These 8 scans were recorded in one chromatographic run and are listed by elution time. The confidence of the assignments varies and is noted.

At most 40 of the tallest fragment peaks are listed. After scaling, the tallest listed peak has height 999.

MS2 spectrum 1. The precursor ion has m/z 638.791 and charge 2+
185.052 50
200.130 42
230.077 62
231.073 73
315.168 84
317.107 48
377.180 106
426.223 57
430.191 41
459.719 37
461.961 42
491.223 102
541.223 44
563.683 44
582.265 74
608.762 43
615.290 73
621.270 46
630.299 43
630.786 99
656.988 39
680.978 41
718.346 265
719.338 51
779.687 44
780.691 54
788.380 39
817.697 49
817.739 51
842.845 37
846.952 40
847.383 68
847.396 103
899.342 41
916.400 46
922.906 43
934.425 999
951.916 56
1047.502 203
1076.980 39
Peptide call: N(deam)NISENLNDSR
Probability correct: 0.55
Alternative assignments: NN(deam)ISENLNDSR [0.45]
The fragments leave the site open.
Annotated peaks, assuming the first: 230.08 = b2+; 315.17 = a3+; 317.11 = internal NDS; 377.18 = y3+; 430.19 = b4+; 491.22 = y4+; 541.22 = b5-H2O+; 718.35 = y6+; 847.40 = y7+; 916.40 = y8-H2O+; 934.43 = y8+; 1047.50 = y9+

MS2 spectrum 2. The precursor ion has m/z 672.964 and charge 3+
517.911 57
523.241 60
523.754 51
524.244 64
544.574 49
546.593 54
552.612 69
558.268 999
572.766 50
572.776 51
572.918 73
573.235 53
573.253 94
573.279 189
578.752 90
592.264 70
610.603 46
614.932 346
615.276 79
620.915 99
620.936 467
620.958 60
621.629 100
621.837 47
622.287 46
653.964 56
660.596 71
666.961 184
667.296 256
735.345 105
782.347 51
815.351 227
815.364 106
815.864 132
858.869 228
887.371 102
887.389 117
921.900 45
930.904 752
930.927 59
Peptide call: GVSGSC(cam)N(-nh3)IDVVC(cam)PEGDGRR
Probability correct: 0.35
Alternative assignments: other [0.65]
Annotated peaks: 523.24 = y9++; 572.78 = y10++; 620.94 = y17+++; 653.96 = y18+++; 666.96 = precursor-H2O+++; 667.30 = precursor-NH3+++; 735.35 = y13++; 815.36 = y14++; 815.86 = y14++ isotope; 858.87 = y15++; 887.39 = y16++; 921.90 = b18++; 930.90 = y17++

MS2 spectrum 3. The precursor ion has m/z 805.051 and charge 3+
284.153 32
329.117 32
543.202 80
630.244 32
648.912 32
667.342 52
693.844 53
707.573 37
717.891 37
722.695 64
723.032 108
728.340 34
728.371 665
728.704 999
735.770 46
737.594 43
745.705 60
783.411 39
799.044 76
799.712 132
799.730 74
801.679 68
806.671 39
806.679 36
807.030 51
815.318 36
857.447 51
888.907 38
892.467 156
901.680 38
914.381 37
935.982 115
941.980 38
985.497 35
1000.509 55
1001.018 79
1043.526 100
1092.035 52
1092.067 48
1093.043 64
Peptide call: DDPSQSANVLGEAQKLN(deam)DSQAPK
Probability correct: 0.40
Alternative assignments: DDPSQSANVLGEAQKLNDSQ(deam)APK [0.20]; DDPSQSANVLGEAQ(deam)KLNDSQAPK [0.20]; other [0.20]
The fragments leave the site open.
Annotated peaks, assuming the first: 543.20 = b5+; 630.24 = b6+; 693.84 = y13++; 728.37 = y21+++; 728.70 = y21+++ isotope; 799.04 = precursor-H2O+++; 815.32 = b8+; 892.47 = y17++; 914.38 = b9+; 935.98 = y18++; 1043.53 = y20++; 1092.04 = y21++

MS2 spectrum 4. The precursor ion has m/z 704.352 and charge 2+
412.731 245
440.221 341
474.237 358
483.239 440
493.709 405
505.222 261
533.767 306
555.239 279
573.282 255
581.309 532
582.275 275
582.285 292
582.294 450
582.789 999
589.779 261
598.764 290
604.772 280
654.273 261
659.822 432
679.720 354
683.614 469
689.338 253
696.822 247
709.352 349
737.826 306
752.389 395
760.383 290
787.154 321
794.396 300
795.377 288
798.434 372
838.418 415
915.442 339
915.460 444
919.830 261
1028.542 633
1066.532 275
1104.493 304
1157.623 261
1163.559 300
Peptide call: SYGALYLSQYNK via the M+1 peak
Probability correct: 0.80
Alternative assignments: other [0.20]
Annotated peaks: 474.24 = b5-H2O+; 752.39 = y6+; 915.46 = y7+; 1028.54 = y8+

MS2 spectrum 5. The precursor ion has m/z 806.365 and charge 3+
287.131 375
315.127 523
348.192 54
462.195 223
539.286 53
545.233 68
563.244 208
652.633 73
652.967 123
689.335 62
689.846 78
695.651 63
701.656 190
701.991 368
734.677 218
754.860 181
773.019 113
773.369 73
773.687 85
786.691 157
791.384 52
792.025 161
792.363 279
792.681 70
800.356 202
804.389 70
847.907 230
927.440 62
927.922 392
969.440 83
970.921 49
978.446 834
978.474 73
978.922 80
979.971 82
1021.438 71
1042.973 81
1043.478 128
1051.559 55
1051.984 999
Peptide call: (carb)-GDVFTC(cam)SVMHEALHNHYTQK
Probability correct: 0.90
Elemental formula: C103H153N31O33S2; Residues the ladder does not order: H10-L13, H14-H16, T18-K20
Annotated peaks: 287.13 = a3+; 315.13 = b3+; 348.19 = internal VFT; 462.20 = b4+; 539.29 = y4+; 545.23 = b5-H2O+; 563.24 = b5+; 689.34 = y11++; 701.66 = y17+++; 701.99 = y17+++ isotope; 734.68 = y18+++; 754.86 = y12++; 773.02 = y19+++; 773.37 = y6-NH3+; 800.36 = precursor-H2O+++; 804.39 = y13++; 847.91 = y14++; 927.44 = y7+; 927.92 = y15++; 969.44 = y16-H2O++; 978.45 = y16++; 1021.44 = b17++; 1042.97 = y17-H2O++; 1043.48 = y17-NH3++; 1051.98 = y17++

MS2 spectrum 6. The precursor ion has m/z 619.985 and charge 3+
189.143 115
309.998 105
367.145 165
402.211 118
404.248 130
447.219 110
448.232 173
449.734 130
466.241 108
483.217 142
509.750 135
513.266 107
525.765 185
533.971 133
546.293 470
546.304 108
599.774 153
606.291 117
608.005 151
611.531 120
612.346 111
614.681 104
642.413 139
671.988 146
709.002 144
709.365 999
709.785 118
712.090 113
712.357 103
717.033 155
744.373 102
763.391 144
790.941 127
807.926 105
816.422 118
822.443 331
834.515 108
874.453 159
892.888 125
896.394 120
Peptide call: VIDQGVW(kyn)AYLYVSNAR
Probability correct: 0.40
Alternative assignments: other [0.60]
Annotated peaks: 513.27 = b5+; 546.30 = y5+; 612.35 = b6+; 709.37 = y6+; 822.44 = y7+

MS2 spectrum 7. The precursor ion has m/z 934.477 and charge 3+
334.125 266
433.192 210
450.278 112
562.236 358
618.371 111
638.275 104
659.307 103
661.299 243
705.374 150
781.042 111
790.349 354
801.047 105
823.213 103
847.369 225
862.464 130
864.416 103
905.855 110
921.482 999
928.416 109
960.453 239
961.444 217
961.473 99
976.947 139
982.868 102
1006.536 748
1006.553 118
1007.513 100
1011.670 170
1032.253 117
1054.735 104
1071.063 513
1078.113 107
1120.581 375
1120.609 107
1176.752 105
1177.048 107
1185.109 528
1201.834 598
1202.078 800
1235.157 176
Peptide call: MCVVEVEGIPRPVPACSTAVSDGMIIK
Probability correct: 0.90
Elemental formula: C120H205N31O37S4; Residues the ladder does not order: M1-V3, P10-V13, P14-A19, V20-K27
Annotated peaks: 334.13 = b3+; 433.19 = b4+; 562.24 = b5+; 618.37 = internal PRPVPA; 661.30 = b6+; 705.37 = b13++; 790.35 = b7+; 847.37 = b8+; 862.46 = y8+; 921.48 = y18++; 960.45 = b9+; 961.47 = b19-H2O++; 1006.54 = y20++; 1071.06 = y21++; 1120.58 = y22++; 1185.11 = y23++

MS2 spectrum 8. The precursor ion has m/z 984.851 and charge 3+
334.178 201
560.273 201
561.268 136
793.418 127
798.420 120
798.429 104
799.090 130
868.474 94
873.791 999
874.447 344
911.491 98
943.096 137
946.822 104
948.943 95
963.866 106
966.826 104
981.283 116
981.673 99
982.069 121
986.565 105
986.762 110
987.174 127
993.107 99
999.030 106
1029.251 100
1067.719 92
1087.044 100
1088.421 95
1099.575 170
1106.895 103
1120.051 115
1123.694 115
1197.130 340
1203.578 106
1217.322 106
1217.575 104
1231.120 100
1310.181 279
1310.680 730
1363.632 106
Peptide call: no confident match

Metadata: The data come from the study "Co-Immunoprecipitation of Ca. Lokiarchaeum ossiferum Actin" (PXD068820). Species: Candidatus Lokiarchaeum ossiferum. The study asks which proteins interact with the archaeal actin homologue (Lokiactin) in the Asgard archaeon Candidatus Lokiarchaeum ossiferum, as part of work on actin-dependent protrusion dynamics and crawling motility. Formaldehyde-crosslinked enrichment cultures were lysed, and Lokiactin complexes were immunoprecipitated with an anti-Lokiactin antibody, with IgG beads as the negative control, in replicate pull-downs. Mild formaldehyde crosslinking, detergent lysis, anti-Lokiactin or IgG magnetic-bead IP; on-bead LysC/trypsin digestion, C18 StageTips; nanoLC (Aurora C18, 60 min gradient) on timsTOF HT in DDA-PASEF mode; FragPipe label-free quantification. Sample details: material: formaldehyde-crosslinked cell lysate; treatment: anti-Lokiactin antibody pull-down; extract: immunoprecipitation, on-bead digest. enzyme=trypsin. Spectrometer: timsTOF HT.